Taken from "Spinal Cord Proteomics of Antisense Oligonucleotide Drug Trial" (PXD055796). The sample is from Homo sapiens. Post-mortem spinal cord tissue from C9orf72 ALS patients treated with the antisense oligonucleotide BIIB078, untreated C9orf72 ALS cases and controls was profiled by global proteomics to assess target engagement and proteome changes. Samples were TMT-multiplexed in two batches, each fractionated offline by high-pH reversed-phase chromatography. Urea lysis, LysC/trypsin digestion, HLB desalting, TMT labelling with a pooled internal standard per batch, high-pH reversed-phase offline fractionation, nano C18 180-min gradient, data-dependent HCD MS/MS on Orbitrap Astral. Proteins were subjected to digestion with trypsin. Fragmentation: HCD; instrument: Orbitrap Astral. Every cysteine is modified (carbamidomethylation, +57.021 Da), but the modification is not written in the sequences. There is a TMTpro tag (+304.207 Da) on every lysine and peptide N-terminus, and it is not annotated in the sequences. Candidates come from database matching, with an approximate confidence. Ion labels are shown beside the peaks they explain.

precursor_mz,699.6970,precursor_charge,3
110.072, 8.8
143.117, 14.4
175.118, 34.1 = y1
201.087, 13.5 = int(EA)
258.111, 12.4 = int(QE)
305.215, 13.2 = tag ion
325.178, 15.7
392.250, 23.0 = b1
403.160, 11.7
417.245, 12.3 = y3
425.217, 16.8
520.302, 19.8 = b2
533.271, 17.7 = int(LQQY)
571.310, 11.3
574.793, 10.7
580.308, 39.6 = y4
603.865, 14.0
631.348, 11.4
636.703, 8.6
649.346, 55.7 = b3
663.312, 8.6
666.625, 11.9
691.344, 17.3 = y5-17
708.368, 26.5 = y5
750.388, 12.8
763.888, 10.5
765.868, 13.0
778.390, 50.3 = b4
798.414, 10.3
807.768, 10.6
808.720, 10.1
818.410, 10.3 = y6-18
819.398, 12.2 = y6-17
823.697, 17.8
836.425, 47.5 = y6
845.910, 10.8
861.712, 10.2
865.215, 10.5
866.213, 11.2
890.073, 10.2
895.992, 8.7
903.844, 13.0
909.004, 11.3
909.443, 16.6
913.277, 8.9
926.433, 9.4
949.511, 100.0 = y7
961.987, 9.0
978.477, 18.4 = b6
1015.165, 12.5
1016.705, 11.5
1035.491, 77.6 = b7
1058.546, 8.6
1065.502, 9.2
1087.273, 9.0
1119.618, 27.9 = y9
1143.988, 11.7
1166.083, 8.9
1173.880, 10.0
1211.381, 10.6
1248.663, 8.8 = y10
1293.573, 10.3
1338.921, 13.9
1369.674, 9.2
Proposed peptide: SQEEAEGILQQYIER
Reliability: 0.99
Mass error: -0.9 ppm | Bond coverage: 13 of 14 | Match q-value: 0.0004 | Protein: LIM and calponin homology domains-containing protein 1 (LIMCH1, Q9UPQ0) | Protein positions: 435-449 | Precursor neutral mass: 2096.069 Da